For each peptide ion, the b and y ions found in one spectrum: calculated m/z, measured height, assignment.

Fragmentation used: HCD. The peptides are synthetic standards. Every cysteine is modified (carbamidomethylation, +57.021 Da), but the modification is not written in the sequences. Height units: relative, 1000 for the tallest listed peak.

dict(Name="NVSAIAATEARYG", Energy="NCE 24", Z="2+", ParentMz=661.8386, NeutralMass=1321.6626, mz_array=[214.119, 239.103, 301.151, 372.188, 395.204, 466.241, 476.248, 485.272, 542.791, 555.283, 556.309, 595.283, 604.817, 624.323, 627.346, 696.331, 728.394, 767.368, 838.405, 857.436, 928.473, 951.489, 1022.527, 1084.575, 1109.559], intensity_array=[686, 95, 127, 287, 96, 174, 17, 253, 91, 31, 162, 156, 13, 20, 79, 351, 33, 596, 1000, 14, 16, 393, 196, 109, 932], ion=["b2", "y2", "b3", "b4", "y3", "y4", "y9(2+)", "b5", "b11(2+)", "y11(2+)", "b6", "y5", "y12(2+)", "b12(2+)", "b7", "y6", "b8", "y7", "y8", "b9", "b10", "y9", "y10", "b11", "y11"])

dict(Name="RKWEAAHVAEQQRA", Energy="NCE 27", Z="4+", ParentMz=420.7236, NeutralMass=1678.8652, mz_array=[236.145, 246.156, 285.203, 293.824, 326.847, 350.526, 371.703, 374.215, 393.540, 440.233, 469.744, 489.767, 502.273, 525.286, 540.781, 589.807, 631.316, 702.353, 742.399, 801.421], intensity_array=[17, 33, 20, 99, 76, 70, 17, 105, 62, 1000, 16, 114, 156, 62, 55, 45, 248, 220, 29, 36], ion=["b3(2+)", "y2", "b2", "b7(3+)", "b8(3+)", "b9(3+)", "b6(2+)", "y3", "b10(3+)", "b7(2+)", "y8(2+)", "b8(2+)", "y4", "b9(2+)", "y10(2+)", "b10(2+)", "y5", "y6", "b6", "y7"])

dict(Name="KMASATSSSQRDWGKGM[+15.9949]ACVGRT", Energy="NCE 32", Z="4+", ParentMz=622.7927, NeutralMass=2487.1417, mz_array=[120.066, 260.143, 333.188, 432.257, 434.194, 498.242, 526.752, 560.270, 568.280, 590.297, 592.287, 604.614, 619.792, 625.793, 632.961, 633.625, 663.324, 667.307, 677.329, 686.305, 690.986, 719.997, 738.335, 743.676, 747.344, 787.356, 790.368, 811.391, 862.901, 867.381, 906.417, 949.933, 1000.457, 1035.976, 1079.492, 1115.010], intensity_array=[347, 66, 107, 97, 21, 47, 41, 29, 39, 40, 172, 34, 165, 71, 33, 87, 169, 257, 28, 38, 190, 404, 80, 1000, 120, 601, 45, 47, 40, 115, 83, 135, 133, 55, 100, 36], ion=["y1", "b2", "y3", "y4", "y8(2+)", "y9(2+)", "y10(2+)", "b16(3+)", "b11(2+)", "b6", "y5", "y16(3+)", "y11(2+)", "b12(2+)", "b18(3+)", "y17(3+)", "y6", "y18(3+)", "b7", "b19(3+)", "y19(3+)", "y20(3+)", "b21(3+)", "y21(3+)", "b14(2+)", "y22(3+)", "b22(3+)", "b15(2+)", "y15(2+)", "y8", "y16(2+)", "y17(2+)", "y18(2+)", "y19(2+)", "y20(2+)", "y21(2+)"])

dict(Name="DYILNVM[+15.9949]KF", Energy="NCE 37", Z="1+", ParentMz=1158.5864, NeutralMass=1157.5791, mz_array=[166.086, 279.098, 294.181, 392.182, 441.217, 505.266, 540.285, 619.309, 718.377], intensity_array=[98, 1000, 184, 610, 102, 86, 35, 32, 55], ion=["y1", "b2", "y2", "b3", "y3", "b4", "y4", "b5", "b6"])

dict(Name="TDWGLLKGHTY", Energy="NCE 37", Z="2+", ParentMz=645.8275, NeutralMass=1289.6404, mz_array=[182.081, 217.082, 283.129, 420.188, 444.751, 460.183, 477.209, 504.767, 537.790, 573.267, 605.304, 718.388, 871.467, 888.494, 1008.526, 1074.573], intensity_array=[522, 219, 149, 77, 46, 228, 166, 826, 58, 78, 251, 172, 101, 203, 1000, 62], ion=["y1", "b2", "y2", "y3", "y8(2+)", "b4", "y4", "b9(2+)", "y9(2+)", "b5", "y5", "y6", "b8", "y8", "b9", "y9"])

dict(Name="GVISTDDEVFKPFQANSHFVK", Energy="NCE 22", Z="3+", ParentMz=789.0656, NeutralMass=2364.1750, mz_array=[147.113, 157.097, 270.181, 357.213, 393.250, 458.261, 573.288, 587.804, 617.341, 651.851, 688.315, 725.385, 774.920, 839.441, 896.954, 916.426, 954.468, 1004.992, 1048.508, 1105.050, 1174.600], intensity_array=[26, 138, 261, 114, 17, 21, 15, 80, 15, 103, 20, 217, 99, 60, 100, 27, 244, 347, 1000, 262, 107], ion=["y1", "b2", "b3", "b4", "y3", "b5", "b6", "y10(2+)", "y5", "y11(2+)", "b7", "y12(2+)", "y13(2+)", "y14(2+)", "y15(2+)", "b9", "y16(2+)", "y17(2+)", "y18(2+)", "y19(2+)", "y10"])

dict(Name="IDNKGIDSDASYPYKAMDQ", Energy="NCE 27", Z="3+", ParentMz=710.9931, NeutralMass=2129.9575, mz_array=[147.076, 229.118, 262.103, 343.161, 393.144, 426.700, 464.181, 471.256, 479.727, 508.231, 515.246, 528.278, 558.762, 592.276, 641.362, 755.339, 843.421, 852.392, 869.918, 935.438, 958.448, 992.951, 1009.444, 1015.455, 1029.485, 1102.487, 1116.517, 1279.580], intensity_array=[193, 53, 121, 21, 15, 516, 13, 22, 105, 78, 49, 32, 54, 98, 54, 113, 25, 1000, 34, 26, 72, 62, 13, 83, 67, 45, 175, 90], ion=["y1", "b2", "y2", "b3", "y3", "y7(2+)", "y4", "b4", "b9(2+)", "y8(2+)", "b10(2+)", "b5", "b11(2+)", "y5", "b6", "y6", "b8", "y7", "b16(2+)", "b17(2+)", "b9", "b18(2+)", "y18(2+)", "y8", "b10", "y9", "b11", "b12"])

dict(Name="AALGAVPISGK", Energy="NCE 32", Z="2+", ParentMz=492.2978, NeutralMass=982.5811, mz_array=[143.081, 147.113, 204.134, 251.155, 256.166, 291.166, 300.689, 313.187, 336.208, 384.224, 404.250, 421.261, 483.293, 501.303, 580.345, 600.372, 671.409, 728.430, 841.514, 912.551], intensity_array=[221, 84, 43, 24, 64, 294, 5, 61, 1, 47, 26, 40, 76, 1000, 1, 165, 130, 594, 99, 7], ion=["b2", "y1", "y2", "y5(2+)", "b3", "y3", "y6(2+)", "b4", "y7(2+)", "b5", "y4", "y9(2+)", "b6", "y5", "b7", "y6", "y7", "y8", "y9", "y10"])

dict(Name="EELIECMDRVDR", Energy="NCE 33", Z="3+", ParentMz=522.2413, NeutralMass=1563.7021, mz_array=[175.119, 259.092, 273.161, 290.146, 330.675, 372.177, 389.214, 396.195, 476.210, 540.732, 545.315, 588.755, 597.274, 653.816, 660.342, 718.337, 951.414, 1080.456, 1176.502], intensity_array=[146, 85, 88, 11, 15, 14, 15, 31, 278, 1000, 43, 14, 633, 395, 1, 37, 2, 1, 1], ion=["y1", "b2", "y4(2+)", "y2", "y5(2+)", "b3", "y3", "y6(2+)", "y7(2+)", "y8(2+)", "y4", "b9(2+)", "y9(2+)", "y10(2+)", "y5", "y11(2+)", "y7", "y8", "b9"])

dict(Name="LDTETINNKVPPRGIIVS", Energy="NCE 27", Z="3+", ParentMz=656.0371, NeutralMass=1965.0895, mz_array=[106.050, 205.118, 229.118, 318.202, 330.166, 419.761, 459.209, 469.295, 515.264, 560.256, 564.798, 647.385, 673.340, 703.928, 741.462, 754.451, 768.412, 787.383, 818.973, 824.954, 838.515, 869.497, 881.497, 927.010, 931.031, 937.583, 1029.521, 1065.678, 1128.589, 1179.721], intensity_array=[232, 177, 463, 11, 81, 160, 43, 13, 29, 51, 36, 44, 53, 62, 87, 232, 28, 19, 194, 197, 1000, 786, 738, 496, 270, 107, 75, 18, 107, 12], ion=["y1", "y2", "b2", "y3", "b3", "y8(2+)", "b4", "y9(2+)", "b9(2+)", "b5", "b10(2+)", "y12(2+)", "b6", "y13(2+)", "y7", "y14(2+)", "b14(2+)", "b7", "y15(2+)", "b15(2+)", "y8", "y16(2+)", "b16(2+)", "y17(2+)", "b17(2+)", "y9", "b9", "y10", "b10", "y11"])

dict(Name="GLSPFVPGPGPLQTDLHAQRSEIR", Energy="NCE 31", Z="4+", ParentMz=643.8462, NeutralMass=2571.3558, mz_array=[171.113, 175.119, 258.145, 288.203, 394.722, 430.241, 442.569, 485.255, 498.770, 502.266, 522.950, 555.301, 555.312, 574.308, 601.334, 606.659, 612.826, 625.666, 658.017, 663.350, 691.040, 719.380, 727.379, 783.921, 832.447, 852.461, 860.958, 909.483, 909.484, 937.995, 986.522, 1036.056, 1109.590, 1109.617], intensity_array=[142, 50, 89, 186, 13, 11, 14, 14, 39, 24, 17, 394, 394, 51, 103, 596, 66, 208, 1000, 293, 94, 71, 420, 132, 309, 34, 293, 134, 134, 161, 505, 26, 33, 33], ion=["b2", "y1", "b3", "y2", "y6(2+)", "y7(2+)", "y11(3+)", "y12(3+)", "y8(2+)", "b5", "y13(3+)", "y14(3+)", "y9(2+)", "y15(3+)", "b6", "y16(3+)", "y10(2+)", "y17(3+)", "y18(3+)", "y11(2+)", "y19(3+)", "b21(3+)", "y12(2+)", "y13(2+)", "y14(2+)", "b9", "y15(2+)", "b10", "y16(2+)", "y17(2+)", "y18(2+)", "y19(2+)", "y20(2+)", "y9"])

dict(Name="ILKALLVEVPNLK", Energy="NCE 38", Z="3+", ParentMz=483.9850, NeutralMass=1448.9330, mz_array=[147.113, 227.175, 236.150, 260.197, 355.270, 374.240, 426.307, 471.293, 539.392, 570.361, 612.390, 652.476, 699.404, 751.544, 798.472, 880.587, 911.556, 1024.640, 1095.677], intensity_array=[60, 65, 59, 179, 28, 119, 260, 1000, 165, 179, 4, 171, 155, 27, 53, 15, 8, 5, 10], ion=["y1", "b2", "y4(2+)", "y2", "b3", "y3", "b4", "y4", "b5", "y5", "y11(2+)", "b6", "y6", "b7", "y7", "b8", "y8", "y9", "y10"])

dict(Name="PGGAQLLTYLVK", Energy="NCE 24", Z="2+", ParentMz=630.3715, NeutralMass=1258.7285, mz_array=[147.113, 155.081, 212.103, 246.181, 283.140, 359.265, 411.199, 522.329, 524.283, 623.376, 637.367, 736.460, 738.414, 849.544, 901.478, 977.603, 1014.562, 1048.640, 1105.662, 1113.630, 1162.683], intensity_array=[973, 605, 457, 706, 997, 259, 754, 332, 758, 986, 538, 998, 252, 947, 448, 812, 595, 195, 744, 385, 1000], ion=["y1", "b2", "b3", "y2", "b4", "y3", "b5", "y4", "b6", "y5", "b7", "y6", "b8", "y7", "b9", "y8", "b10", "y9", "y10", "b11", "y11"])

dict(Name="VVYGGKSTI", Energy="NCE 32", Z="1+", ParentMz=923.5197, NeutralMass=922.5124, mz_array=[199.144, 362.207, 419.229, 448.277, 476.250, 505.298, 562.320, 604.345, 691.377, 725.383, 792.425], intensity_array=[833, 159, 120, 615, 212, 619, 720, 409, 807, 1000, 384], ion=["b2", "b3", "b4", "y4", "b5", "y5", "y6", "b6", "b7", "y7", "b8"])